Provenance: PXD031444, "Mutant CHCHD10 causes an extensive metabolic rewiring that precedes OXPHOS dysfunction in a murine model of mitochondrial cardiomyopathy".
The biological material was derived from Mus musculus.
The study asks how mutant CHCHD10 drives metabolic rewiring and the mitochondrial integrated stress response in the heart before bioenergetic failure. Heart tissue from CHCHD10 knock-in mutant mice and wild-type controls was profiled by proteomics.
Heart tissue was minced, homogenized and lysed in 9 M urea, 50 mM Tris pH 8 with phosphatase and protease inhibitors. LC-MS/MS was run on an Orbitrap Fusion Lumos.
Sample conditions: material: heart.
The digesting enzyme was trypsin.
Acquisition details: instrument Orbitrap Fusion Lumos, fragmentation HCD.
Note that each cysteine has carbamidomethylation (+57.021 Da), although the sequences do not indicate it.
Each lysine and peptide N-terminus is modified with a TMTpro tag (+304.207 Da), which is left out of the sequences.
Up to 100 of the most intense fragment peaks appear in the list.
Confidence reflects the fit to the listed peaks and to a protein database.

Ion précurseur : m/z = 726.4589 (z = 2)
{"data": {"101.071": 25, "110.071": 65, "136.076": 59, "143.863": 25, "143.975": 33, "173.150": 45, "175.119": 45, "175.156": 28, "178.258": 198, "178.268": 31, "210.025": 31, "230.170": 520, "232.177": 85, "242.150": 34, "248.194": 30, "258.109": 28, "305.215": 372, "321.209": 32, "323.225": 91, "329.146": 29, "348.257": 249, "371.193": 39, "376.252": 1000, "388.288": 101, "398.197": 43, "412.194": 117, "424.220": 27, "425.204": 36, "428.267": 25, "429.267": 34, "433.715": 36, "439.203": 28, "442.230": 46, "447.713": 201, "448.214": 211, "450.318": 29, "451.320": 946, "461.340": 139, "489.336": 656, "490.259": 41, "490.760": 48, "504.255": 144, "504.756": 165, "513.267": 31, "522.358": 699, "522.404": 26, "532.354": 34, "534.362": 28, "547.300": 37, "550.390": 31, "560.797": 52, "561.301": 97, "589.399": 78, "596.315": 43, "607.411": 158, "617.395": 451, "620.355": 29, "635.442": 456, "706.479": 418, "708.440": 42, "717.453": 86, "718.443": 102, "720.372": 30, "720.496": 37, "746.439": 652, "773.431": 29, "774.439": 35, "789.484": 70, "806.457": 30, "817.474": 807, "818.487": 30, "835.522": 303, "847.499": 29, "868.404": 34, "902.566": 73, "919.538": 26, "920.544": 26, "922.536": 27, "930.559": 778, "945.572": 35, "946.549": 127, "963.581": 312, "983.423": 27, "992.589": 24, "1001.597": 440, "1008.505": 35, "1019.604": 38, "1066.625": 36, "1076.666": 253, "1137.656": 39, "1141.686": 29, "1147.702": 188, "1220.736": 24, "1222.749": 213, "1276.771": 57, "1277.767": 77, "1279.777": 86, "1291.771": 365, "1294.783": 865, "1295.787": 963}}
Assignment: AIQEALAK (0.99)
Modifications: only the fixed ones
Precursor error: +1.9 ppm
Intensity explained: 60%
Bond coverage: 7 of 7
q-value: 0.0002
Organism: Mus musculus
Observed mass: 1450.903 Da
Order not shown by the fragments: none
Fragment assignments: b1 376.252; y1 451.320; b5 817.474; b6 930.559; y2 522.358; b2 489.336; b4 746.439; y3 635.442; b3 617.395; b7 1001.597; y4 706.479; whole tag 305.215; y6 963.581; y5 835.522; y7 1076.666; a1 348.257; a2 461.340; y6-NH3 946.549; a4 718.443; precursor-H2O++ 717.453; a3 589.399; a6 902.566; a5 789.484; internal-IQEA 442.230; internal-IQE 371.193; y6-H2O 945.572; internal-IQ 242.150; y5-NH3 818.487; internal-QEA 329.146; internal-QE 258.109; Imm-Q 101.071